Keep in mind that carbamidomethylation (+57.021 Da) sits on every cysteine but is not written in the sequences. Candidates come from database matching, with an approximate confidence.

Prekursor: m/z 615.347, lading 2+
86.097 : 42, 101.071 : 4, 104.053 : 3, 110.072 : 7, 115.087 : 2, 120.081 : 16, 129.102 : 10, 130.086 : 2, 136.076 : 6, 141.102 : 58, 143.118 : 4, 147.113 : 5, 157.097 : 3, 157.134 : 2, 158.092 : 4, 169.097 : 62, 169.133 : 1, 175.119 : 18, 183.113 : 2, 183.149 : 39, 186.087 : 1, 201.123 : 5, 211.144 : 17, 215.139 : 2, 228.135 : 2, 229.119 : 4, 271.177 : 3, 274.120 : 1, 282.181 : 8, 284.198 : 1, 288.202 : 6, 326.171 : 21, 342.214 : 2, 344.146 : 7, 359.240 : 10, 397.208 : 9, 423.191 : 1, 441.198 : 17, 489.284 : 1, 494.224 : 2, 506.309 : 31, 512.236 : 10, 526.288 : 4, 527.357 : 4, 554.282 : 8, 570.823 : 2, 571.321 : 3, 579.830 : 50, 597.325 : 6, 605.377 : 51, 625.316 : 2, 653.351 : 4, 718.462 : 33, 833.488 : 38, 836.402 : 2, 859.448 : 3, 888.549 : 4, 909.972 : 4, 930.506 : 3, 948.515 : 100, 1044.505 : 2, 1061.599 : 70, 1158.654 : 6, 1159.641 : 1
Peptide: APLDDIVFALR
ID confidence: almost certain
Modifications: none; Chemical formula: C57H92N14O16; Theoretical neutral mass: 1228.6816 Da; Matched intensity: 90%; Observed mass: 1228.679 Da; Order taken from the database: none
Marked peaks: 948.515 is y8, 1061.599 is y9, 169.097 is b2, 141.102 is a2, 605.377 is y5, 579.830 is y10²⁺, 86.097 is L/I immonium, 183.149 is int. PL-CO, 833.488 is y7, 718.462 is y6, 506.309 is y4, 326.171 is int. PLD, 175.119 is y1, 211.144 is int. PL, 441.198 is int. PLDD, 120.081 is F immonium, 359.240 is y3, 512.236 is b5, 397.208 is b4, 554.282 is int. PLDDI, 282.181 is b3, 344.146 is int. LDD, 1158.654 is y10, 597.325 is a6, 288.202 is y2, 201.123 is int. LD-CO, 158.092 is y1-NH3, 653.351 is int. PLDDIV, 229.119 is int. LD, 930.506 is y8-H2O, 571.321 is y10-NH3²⁺, 271.177 is y2-NH3, 625.316 is b6, 570.823 is y10-H2O²⁺, 342.214 is y3-NH3, 494.224 is b5-H2O, 489.284 is y4-NH3

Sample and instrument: This one is from Methylocystis hydrogenophila. Recorded for this sample: strain: SC2; material: cells. Protease used: trypsin. The mass spectrometer used for acquisition was Q Exactive.